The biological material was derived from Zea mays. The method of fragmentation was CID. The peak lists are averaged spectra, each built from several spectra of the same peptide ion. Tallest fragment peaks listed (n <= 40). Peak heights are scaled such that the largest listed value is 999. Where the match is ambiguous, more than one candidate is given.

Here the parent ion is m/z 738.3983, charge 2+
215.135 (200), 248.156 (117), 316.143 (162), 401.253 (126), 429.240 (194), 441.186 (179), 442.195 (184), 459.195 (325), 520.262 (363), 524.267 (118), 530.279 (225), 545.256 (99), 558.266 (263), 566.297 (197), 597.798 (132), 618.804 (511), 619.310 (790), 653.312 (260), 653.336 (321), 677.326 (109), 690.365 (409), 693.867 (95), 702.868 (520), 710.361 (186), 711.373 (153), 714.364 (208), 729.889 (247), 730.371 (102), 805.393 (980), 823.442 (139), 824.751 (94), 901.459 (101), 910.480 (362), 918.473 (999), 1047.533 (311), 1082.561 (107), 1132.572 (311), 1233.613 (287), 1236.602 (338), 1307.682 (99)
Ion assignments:
- y2, 248.156
- SVE internal, 316.143
- a4, 401.253
- b4, 429.240
- y4, 524.267
- b5, 566.297
- y10++, 597.798
- b6, 653.336
- y12-H2O++, 693.867
- y12++, 702.868
- y6, 710.361
- y6 isotope, 711.373
- p-NH3++, 729.889
- y7, 823.442
- y8, 910.480
- y9, 1047.533
- y11, 1307.682
Best hit: APLFHSLSVEFTK, almost certain
Monoisotopic mass: 1474.7820 Da
Intensity explained: 32%
Bonds covered: 9 of 12
Order not shown by the fragments: S8-V9, E10-F11, T12-K13